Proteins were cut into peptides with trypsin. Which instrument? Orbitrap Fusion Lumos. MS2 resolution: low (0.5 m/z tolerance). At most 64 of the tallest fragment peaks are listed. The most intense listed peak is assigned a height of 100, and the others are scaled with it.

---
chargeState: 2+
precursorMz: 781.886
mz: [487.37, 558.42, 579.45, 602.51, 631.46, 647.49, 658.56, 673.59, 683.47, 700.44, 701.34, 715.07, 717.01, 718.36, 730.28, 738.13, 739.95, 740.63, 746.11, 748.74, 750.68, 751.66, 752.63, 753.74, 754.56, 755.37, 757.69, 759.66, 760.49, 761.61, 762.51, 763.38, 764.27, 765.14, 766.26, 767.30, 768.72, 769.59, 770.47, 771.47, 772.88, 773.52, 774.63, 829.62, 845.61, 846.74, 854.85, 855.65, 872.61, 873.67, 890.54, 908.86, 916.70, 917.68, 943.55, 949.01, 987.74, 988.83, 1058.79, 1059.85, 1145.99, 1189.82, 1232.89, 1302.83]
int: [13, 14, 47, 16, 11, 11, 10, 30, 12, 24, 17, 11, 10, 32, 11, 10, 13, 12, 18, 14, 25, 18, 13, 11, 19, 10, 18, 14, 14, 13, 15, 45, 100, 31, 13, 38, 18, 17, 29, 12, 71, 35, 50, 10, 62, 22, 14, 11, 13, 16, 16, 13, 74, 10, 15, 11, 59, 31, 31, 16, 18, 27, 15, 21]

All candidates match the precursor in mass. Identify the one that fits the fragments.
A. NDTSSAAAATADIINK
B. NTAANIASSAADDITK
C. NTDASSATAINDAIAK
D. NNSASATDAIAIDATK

Chosen: A (NDTSSAAAATADIINK).

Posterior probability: 0.99
Peak labels:
602.51,y5
673.59,y6
774.63,y7
845.61,y8
916.70,y9
987.74,y10
1058.79,y11
1232.89,y13
647.49,b7
718.36,b8
890.54,b10
1189.82,b13
1302.83,b14
487.37,b5-18
558.42,b6-18
700.44,b8-18
872.61,b10-18
943.55,b11-18
772.88,precursor-18(2+)
846.74,y8+i
917.68,y9+i
988.83,y10+i
1059.85,y11+i